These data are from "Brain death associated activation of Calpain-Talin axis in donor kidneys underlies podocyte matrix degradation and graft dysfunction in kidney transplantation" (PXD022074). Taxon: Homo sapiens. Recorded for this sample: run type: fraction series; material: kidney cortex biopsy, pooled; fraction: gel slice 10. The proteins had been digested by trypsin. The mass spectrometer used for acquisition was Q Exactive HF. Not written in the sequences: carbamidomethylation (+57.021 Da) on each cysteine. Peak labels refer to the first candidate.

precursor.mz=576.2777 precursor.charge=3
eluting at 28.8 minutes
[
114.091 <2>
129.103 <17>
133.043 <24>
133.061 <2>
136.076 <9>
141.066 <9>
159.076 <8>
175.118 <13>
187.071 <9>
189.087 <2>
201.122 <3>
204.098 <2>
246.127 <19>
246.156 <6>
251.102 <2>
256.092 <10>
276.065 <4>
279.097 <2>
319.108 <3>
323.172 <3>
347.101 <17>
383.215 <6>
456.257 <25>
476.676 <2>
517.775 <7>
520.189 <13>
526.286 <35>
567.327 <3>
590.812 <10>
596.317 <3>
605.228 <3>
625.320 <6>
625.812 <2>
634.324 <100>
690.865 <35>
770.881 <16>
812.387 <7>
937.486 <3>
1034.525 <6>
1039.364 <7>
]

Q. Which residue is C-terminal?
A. Arginine (R)

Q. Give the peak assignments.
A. y1 +R 175.118; y4 +PPS 456.257; y9^2 526.286; y10^2 +E 590.812; y11^2 +S 634.324; y12^2 +I 690.865; y13^2 +C 770.881; b2 +AD 187.071; b3 +C 347.101; y8-NH3 937.486; y9-NH3^2 517.775; y11-H2O^2 625.320; y11-NH3^2 625.812; a2 159.076; a3 319.108; internal IS 201.122; internal DC 276.065; internal PVNRE 596.317; imm C(cam) 133.043

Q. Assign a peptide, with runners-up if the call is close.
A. {"ADCISEPVNREPPSR": 0.99}

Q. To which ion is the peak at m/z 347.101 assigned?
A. The peak at m/z 347.101 is b3: the first 3 residues (ADC), charge 1+.